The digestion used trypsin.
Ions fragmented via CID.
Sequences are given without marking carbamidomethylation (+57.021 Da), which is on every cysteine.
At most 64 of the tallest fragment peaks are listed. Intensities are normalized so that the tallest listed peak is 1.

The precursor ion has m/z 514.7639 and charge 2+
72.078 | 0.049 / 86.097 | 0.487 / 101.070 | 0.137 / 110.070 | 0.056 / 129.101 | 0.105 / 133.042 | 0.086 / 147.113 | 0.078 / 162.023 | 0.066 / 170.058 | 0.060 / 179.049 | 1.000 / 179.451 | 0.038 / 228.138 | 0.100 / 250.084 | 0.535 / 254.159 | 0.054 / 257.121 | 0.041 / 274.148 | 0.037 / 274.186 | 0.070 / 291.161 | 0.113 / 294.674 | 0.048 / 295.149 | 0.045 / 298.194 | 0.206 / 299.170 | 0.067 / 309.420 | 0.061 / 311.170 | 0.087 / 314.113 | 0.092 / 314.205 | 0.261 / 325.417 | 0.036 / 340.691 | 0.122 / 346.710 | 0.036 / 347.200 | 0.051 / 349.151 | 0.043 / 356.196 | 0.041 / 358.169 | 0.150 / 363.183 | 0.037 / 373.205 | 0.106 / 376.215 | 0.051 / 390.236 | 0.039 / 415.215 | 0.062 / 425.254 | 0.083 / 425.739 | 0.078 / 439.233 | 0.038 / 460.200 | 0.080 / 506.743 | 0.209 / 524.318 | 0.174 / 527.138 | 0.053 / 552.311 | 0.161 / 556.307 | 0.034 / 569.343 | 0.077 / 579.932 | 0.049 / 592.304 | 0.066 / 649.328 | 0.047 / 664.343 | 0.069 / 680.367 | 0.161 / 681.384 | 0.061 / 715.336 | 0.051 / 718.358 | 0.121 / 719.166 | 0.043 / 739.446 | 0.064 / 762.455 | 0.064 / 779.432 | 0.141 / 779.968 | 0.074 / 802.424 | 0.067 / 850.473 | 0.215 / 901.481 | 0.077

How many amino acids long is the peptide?
Peptide length = 9 residues.

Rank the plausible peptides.
NPVLQQVAC
Match confidence: 95%

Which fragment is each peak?
m/z 179.05: y1
m/z 250.08: y2
m/z 349.15: y3
m/z 718.36: y6
m/z 311.17: b3
m/z 552.31: b5
m/z 680.37: b6
m/z 779.43: b7
m/z 850.47: b8
m/z 524.32: a5
m/z 257.12: int. QQ
m/z 299.17: int. QVA
m/z 72.08: Imm-V
m/z 86.10: Imm-L/I
m/z 101.07: Imm-Q
m/z 133.04: Imm-C(cam)

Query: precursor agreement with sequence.
Error in ppm: +1.1 (calculated m/z 514.7633).

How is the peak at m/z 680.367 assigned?
m/z: 680.367 | Ion: b6 | Description: the first 6 residues (NPVLQQ), charge 1+

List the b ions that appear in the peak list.
b3, b5, b6, b7 and b8.

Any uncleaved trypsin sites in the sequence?
Missed sites: 0.